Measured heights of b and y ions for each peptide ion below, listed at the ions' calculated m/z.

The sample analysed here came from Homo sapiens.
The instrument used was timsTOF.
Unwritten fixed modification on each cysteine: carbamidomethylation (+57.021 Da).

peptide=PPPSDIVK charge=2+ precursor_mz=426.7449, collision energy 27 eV
474.292;333 y4
494.225;999 b5
561.324;799 y5
607.309;614 b6
658.377;725 y6
706.377;651 b7
755.430;252 y7

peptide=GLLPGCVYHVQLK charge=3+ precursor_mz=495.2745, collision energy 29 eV
284.197;233 b3
312.695;196 y5²⁺
388.255;172 y3
443.761;227 y7²⁺
487.324;192 y4
523.776;357 y8²⁺
552.287;999 y9²⁺
600.813;529 y10²⁺
624.383;134 y5
657.355;185 y11²⁺
787.446;247 y6
886.515;100 y7
997.492;189 b9
1046.545;165 y8
1103.567;319 y9
1200.619;185 y10

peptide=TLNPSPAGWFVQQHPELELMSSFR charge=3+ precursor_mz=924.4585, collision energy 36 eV
329.182;524 b3
513.267;342 b5
869.419;391 y7
924.457;747 b9
924.459;776 y15²⁺
1046.010;349 y17²⁺
1081.528;433 y18²⁺
1111.545;622 y9
1130.054;629 y19²⁺
1173.570;461 y20²⁺
1222.097;999 y21²⁺
1279.118;643 y22²⁺

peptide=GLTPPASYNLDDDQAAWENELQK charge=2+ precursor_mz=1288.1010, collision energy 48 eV
537.303;560 b6
624.335;408 b7
631.341;866 y5
760.384;999 y6
901.441;724 b9
946.463;489 y7
1017.500;285 y8
1216.596;968 y10
1558.702;408 b15